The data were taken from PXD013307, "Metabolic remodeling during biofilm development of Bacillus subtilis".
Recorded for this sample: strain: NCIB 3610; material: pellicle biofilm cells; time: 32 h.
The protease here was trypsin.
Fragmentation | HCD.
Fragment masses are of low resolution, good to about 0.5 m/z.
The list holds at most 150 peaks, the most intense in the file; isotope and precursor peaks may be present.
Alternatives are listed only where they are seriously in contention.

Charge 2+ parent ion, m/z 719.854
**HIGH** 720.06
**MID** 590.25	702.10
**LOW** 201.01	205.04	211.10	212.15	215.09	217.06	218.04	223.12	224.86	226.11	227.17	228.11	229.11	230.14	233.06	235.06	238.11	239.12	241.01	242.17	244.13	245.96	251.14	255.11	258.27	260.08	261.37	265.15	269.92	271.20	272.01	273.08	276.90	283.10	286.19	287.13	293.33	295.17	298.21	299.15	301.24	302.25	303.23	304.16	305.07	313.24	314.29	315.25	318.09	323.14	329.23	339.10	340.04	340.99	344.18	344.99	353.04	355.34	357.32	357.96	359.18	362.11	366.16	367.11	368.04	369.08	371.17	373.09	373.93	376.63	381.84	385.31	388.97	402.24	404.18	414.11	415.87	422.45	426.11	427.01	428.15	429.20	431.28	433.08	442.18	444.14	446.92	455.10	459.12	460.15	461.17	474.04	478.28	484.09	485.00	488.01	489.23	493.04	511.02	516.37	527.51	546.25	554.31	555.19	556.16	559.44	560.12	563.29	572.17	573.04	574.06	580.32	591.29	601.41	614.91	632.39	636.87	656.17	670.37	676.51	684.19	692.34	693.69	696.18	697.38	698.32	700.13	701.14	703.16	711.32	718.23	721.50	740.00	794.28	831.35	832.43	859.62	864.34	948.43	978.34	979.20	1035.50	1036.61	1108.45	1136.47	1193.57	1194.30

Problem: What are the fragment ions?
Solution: 305.07 is y(3) +SAK | 404.18 is y(4) +V | 590.25 is y(6) +GE | 831.35 is y(8) +IQ | 1035.50 is y(10) +GF | 1136.47 is y(11) +T | 1193.57 is y(12) +G | 245.96 is b(2) +MN | 444.14 is b(5)-NH3 | 433.08 is a(5) | 832.43 is y(8)+i | 1036.61 is y(10)+i

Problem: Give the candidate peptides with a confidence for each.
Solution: MNGTGFIQGEVSAK (prob. 99%)